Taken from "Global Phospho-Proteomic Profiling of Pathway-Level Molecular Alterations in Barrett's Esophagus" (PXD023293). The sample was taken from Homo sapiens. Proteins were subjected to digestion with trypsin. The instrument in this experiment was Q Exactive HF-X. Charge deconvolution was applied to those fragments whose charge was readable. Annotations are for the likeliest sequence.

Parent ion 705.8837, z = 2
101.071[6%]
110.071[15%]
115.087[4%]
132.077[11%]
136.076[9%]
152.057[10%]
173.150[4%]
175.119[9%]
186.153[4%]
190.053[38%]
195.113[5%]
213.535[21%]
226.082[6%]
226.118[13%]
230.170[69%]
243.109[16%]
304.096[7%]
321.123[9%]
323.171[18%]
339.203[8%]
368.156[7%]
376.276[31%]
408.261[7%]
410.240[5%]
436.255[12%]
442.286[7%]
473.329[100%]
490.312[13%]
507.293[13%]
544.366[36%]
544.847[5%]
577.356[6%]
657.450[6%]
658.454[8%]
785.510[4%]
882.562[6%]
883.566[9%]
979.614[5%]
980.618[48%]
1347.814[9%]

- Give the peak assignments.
  473.33 = y_2, 230.17 = tag ion, 190.05 = b_1, 544.37 = y_3, 376.28 = y_1, 323.17 = int QPP, 490.31 = y_7(2+), 507.29 = int PPQIA, 436.26 = int PPQI, 339.20 = int PQI, 304.10 = b_2, 368.16 = b_3-CH4SO, 101.07 = imm. Q, 657.45 = y_4, 882.56 = y_6, 979.61 = y_7, 410.24 = int PQIA, 785.51 = y_5

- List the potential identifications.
  (+42.01)-M(+15.99)NQPPQIAPK(+229.16) (near certain)

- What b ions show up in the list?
  b1 and b2.

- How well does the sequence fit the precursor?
  Calculated m/z 705.8843 implies an error of -0.8 ppm.

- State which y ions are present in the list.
  y1, y2, y3, y4, y5, y6 and y7.